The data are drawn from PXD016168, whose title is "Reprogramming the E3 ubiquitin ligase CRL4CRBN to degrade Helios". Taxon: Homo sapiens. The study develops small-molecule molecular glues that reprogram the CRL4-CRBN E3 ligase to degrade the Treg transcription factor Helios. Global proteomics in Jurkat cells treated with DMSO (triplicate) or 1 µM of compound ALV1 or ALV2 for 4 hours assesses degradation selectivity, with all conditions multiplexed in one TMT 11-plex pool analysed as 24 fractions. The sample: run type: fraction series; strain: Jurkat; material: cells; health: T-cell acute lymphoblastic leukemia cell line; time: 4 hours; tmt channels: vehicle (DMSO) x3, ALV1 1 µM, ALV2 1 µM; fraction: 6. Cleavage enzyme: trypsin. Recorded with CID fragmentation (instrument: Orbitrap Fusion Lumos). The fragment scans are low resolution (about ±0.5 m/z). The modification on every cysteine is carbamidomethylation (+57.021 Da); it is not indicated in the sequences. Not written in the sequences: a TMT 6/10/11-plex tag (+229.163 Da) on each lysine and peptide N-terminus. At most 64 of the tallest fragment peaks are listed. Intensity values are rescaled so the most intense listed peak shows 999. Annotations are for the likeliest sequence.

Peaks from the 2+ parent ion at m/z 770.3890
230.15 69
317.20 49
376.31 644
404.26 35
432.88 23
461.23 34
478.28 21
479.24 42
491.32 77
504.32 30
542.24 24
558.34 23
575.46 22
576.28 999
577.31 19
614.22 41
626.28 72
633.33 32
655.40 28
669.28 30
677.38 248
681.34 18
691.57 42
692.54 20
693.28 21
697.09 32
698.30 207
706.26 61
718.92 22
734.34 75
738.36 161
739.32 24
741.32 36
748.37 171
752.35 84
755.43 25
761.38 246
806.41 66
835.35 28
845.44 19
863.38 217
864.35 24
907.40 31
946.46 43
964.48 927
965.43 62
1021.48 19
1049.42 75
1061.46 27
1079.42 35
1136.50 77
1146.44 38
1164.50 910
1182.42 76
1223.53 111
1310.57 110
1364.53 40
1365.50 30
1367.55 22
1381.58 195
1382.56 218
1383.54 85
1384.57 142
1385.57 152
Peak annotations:
576.28  b4
964.48  y6
1164.50  b9
376.31  y1
677.38  y3
761.38  precursor-H2O++
863.38  b7
1223.53  y9
491.32  y2
734.34  b6
1049.42  b8
806.41  y4
965.43  y6 isotope
317.20  b1
946.46  y6-H2O
1146.44  b9-H2O
404.26  b2
1079.42  y7
461.23  b3
633.33  b5
907.40  y5
835.35  a7
1061.46  y7-H2O
864.35  b7 isotope
558.34  b4-H2O
577.31  b4 isotope
1021.48  a8
845.44  b7-H2O
Proposed sequence: SSGDGTEWDK
Confidence: very high, 99%
PTMs: only the fixed ones
Molecular formula: C60[13C]8H104N14[15N]2O24
Calculated mass: 1538.7618 Da
Explained intensity: 67%
Bonds covered: 9 of 9
From protein: Striatin-3 (STRN3, Q13033)
Neutral mass: 1538.763 Da